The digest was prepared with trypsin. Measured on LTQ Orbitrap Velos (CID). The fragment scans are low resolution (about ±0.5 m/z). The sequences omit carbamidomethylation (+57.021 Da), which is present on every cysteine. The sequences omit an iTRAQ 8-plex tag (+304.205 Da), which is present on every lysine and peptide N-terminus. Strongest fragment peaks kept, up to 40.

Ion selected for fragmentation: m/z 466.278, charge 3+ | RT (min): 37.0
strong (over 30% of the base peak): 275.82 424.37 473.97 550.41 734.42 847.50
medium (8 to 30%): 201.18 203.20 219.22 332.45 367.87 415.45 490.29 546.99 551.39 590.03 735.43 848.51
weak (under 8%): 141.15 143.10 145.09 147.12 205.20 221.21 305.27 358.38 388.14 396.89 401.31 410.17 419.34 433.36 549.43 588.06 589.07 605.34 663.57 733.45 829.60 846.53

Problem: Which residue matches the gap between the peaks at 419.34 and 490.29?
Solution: The gap equals 70.95 and corresponds to alanine (A), which has a residue mass of 71.04.

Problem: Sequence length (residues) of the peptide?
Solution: 7 residues.

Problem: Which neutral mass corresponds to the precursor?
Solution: That works out to 1395.812 Da: (m/z − 1.00728) × 3.

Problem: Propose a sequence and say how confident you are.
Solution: NADELVK (confidence 0.95)

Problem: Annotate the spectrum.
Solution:
734.42 → b4+
550.41 → y2+
424.37 → b5++
847.50 → b5+
275.82 → y2++
473.97 → b6++
848.51 → b5+ M+1
735.43 → b4+ M+1
367.87 → b4++
551.39 → y2+ M+1
415.45 → b5-H2O++
332.45 → y3++
490.29 → b2+
605.34 → b3+
663.57 → y3+
419.34 → b1+
433.36 → y1-H2O+
396.89 → y4++

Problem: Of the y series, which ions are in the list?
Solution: y2, y3 and y4.